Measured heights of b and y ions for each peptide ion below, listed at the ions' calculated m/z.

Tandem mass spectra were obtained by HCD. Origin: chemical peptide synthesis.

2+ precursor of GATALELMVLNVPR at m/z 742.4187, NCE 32
129.0659,30 (b2)
175.1190,180 (y1)
230.1135,300 (b3)
272.1717,839 (y2)
301.1506,340 (b4)
371.2401,240 (y3)
414.2347,210 (b5)
485.2831,529 (y4)
543.2773,220 (b6)
598.3671,689 (y5)
656.3614,150 (b7)
697.4355,719 (y6)
787.4019,80 (b8)
828.4760,999 (y7)
886.4703,50 (b9)
941.5601,799 (y8)
1070.6027,899 (y9)
1183.6868,360 (y10)
1212.6656,20 (b12)
1254.7239,80 (y11)

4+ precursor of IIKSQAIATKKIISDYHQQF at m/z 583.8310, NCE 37
166.0863,999 (y1)
227.1754,390 (b2)
285.6841,50 (b5++)
294.1448,110 (y2)
321.2027,80 (b6++)
355.2704,50 (b3)
422.2034,110 (y3)
442.3024,80 (b4)
559.2623,230 (y4)
591.8821,250 (b11++)
639.8275,70 (y10++)
641.3981,539 (b6)
648.4241,50 (b12++)
680.3931,40 (b18+++)
702.7162,80 (y18+++)
703.8750,100 (y11++)
722.3256,260 (y5)
789.9174,130 (y13++)
837.3526,80 (y6)
887.5273,50 (b16++)
924.3846,270 (y7)
989.5233,120 (y17++)
1037.4686,210 (y8)
1054.6619,70 (b10)
1150.5527,150 (y9)
1278.6477,90 (y10)

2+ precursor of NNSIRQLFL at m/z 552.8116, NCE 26
132.1019,470 (y1)
229.0931,330 (b2)
279.1703,759 (y2)
316.1252,90 (b3)
357.1881,90 (b6++)
413.7301,220 (b7++)
487.2643,160 (b8++)
495.7902,50 (y8++)
676.4141,270 (y5)
713.3689,240 (b6)
789.4981,230 (y6)
826.4530,999 (b7)
876.5302,480 (y7)
973.5214,420 (b8)